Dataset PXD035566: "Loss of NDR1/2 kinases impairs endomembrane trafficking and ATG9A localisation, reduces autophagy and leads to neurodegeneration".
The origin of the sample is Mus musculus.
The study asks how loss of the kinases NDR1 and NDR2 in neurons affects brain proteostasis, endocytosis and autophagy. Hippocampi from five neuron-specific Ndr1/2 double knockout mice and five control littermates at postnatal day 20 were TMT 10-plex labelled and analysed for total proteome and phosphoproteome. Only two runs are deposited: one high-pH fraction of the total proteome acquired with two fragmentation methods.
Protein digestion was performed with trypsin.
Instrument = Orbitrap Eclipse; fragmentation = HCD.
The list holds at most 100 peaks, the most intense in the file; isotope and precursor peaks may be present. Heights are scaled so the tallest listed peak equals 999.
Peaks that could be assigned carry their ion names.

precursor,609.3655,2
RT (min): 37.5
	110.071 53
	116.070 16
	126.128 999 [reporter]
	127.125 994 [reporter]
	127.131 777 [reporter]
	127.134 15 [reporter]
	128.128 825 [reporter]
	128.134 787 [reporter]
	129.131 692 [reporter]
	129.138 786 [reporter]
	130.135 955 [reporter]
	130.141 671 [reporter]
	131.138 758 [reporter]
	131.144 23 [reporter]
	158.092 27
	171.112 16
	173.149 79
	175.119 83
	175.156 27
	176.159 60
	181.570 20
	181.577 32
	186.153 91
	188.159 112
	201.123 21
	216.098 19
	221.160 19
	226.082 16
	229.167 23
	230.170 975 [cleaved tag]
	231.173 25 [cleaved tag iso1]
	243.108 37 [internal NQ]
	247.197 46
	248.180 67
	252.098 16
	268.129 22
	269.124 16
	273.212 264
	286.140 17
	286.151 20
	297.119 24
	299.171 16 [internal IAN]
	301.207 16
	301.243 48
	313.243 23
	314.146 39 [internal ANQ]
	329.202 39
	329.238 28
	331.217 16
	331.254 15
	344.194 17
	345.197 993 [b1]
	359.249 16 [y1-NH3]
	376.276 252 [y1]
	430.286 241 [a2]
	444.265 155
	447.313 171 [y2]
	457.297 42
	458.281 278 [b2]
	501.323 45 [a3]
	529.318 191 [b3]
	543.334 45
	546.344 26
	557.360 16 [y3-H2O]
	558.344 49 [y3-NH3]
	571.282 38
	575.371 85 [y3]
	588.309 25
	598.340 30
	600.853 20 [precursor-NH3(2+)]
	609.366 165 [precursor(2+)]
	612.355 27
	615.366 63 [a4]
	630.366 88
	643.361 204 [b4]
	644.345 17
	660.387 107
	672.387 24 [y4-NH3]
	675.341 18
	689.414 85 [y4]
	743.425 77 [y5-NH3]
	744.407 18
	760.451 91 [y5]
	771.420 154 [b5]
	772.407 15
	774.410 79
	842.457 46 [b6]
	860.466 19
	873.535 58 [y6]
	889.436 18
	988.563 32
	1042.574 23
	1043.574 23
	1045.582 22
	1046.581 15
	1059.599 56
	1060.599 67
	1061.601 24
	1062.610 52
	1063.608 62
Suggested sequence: [+229.1629]-DIANQAK[+229.1629], 99%
Chemical formula: C47[13C]8H94N12[15N]2O16
Organism: Mus musculus
Neutral mass: 1216.716 Da
Probably mixed in: [+229.1629]-VDVSPTSQR [z=2] - y1 175.12, b2 444.27, b3 543.33, y5 588.31, b4 630.37, y6 675.34, y7 774.41, y8 889.44